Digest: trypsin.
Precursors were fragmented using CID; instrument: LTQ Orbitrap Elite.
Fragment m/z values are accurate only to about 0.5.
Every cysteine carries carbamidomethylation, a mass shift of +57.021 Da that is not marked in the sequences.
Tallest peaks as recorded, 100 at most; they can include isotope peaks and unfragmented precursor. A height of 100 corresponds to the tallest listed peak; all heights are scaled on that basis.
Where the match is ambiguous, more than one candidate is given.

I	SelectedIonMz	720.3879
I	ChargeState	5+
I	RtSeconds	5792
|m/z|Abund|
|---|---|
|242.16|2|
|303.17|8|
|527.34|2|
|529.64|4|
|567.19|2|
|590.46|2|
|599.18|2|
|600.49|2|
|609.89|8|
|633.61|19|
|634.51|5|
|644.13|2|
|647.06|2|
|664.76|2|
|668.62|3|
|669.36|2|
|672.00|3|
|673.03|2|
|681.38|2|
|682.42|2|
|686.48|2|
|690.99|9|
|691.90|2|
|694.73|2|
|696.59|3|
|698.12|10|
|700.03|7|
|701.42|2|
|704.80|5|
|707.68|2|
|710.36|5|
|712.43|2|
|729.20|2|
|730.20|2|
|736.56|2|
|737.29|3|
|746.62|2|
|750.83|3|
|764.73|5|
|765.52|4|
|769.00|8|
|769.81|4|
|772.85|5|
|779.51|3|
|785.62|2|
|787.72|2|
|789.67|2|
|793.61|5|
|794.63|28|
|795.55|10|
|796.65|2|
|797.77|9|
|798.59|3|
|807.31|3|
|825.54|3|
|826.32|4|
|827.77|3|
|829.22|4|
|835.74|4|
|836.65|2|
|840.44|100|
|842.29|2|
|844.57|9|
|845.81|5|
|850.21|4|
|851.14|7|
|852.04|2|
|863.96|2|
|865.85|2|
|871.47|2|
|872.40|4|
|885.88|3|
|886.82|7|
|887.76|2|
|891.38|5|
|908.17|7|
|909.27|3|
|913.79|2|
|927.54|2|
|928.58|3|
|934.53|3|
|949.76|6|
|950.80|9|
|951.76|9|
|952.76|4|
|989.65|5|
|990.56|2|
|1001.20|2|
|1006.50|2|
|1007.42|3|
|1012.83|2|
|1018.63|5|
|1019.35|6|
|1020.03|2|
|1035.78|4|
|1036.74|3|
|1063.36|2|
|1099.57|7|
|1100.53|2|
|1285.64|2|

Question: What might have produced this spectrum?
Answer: {"LKGLDASIEHDIVHGLQALPSRIEQMLSQDKR": "high, 99%"}

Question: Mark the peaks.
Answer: 303.17 y2+, 609.89 b17+++, 633.61 b18+++ or y5+, 690.99 y18+++, 794.63 y13++, 950.80 y16++, 1035.78 y18++

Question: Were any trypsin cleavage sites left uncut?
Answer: Cleavage did not occur after K2, R22 and K31; the total is 3.

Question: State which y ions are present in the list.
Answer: y2, y13, y16 and y18.

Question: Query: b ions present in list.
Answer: b17.

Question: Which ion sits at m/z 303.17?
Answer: The m/z 303.17 peak is y2+, meaning the last 2 residues (KR), charge 1+.